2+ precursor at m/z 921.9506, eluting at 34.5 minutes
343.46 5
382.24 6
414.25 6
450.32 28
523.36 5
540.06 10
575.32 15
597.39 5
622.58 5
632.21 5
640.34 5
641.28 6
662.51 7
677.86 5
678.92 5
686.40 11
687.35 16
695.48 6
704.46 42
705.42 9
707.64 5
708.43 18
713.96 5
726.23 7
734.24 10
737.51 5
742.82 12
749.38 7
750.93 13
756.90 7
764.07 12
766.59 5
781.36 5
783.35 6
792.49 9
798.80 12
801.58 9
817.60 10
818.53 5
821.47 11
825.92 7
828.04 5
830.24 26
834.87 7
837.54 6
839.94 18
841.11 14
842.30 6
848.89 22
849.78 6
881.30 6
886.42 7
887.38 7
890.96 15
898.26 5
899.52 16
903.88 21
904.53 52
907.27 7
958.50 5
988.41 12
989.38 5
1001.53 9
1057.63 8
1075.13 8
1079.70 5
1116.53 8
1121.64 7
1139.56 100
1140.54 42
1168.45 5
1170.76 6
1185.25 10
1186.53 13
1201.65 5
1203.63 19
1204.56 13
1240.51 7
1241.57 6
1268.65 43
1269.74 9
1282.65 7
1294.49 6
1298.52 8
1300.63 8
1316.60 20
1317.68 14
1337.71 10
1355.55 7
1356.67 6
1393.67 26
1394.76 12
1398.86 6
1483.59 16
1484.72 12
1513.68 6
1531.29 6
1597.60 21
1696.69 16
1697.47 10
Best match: ALGADVLSQFDESQNVK with a sodium ion in place of a proton (+21.982 Da) (unlocalised) (high)
From protein: CCT-beta (Tb11.42.0003, Q386W9) | Location: 325-341 | Neutral mass: 1841.887 Da
Peak identities:
- y5, 575.32
- b7, 640.34
- y6-H2O, 686.40
- y6-NH3, 687.35
- y6, 704.46
- y6 isotope, 705.42
- y12^2+, 708.43
- y14-H2O^2+, 792.49
- y14^2+, 801.58
- y15^2+, 830.24
- b9-H2O, 837.54
- y16^2+, 886.42
- y8, 988.41
- y8 isotope, 989.38
- y9, 1116.53
- b11-H2O, 1121.64
- b11, 1139.56
- b11 isotope, 1140.54
- y10-NH3, 1186.53
- y10, 1203.63
- y10 isotope, 1204.56
- b12, 1268.65
- b12 isotope, 1269.74
- y11-H2O, 1298.52
- y11, 1316.60
- y11 isotope, 1317.68
- b13-H2O, 1337.71
- b13, 1355.55
- b13 isotope, 1356.67
- b14, 1483.59
- b14 isotope, 1484.72
- y13-NH3, 1513.68
- b15, 1597.60
- b16, 1696.69

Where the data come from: Organism: Trypanosoma brucei. The sample: material: cell lysate; treatment: affinity pull-down with TbUMSBP2 bait; extract: high-salt eluate, SDS-PAGE gel band, tryptic digest. Digestion: trypsin. Fragmentation: CID; instrument: LTQ Orbitrap. Fragment masses are of low resolution, good to about 0.5 m/z.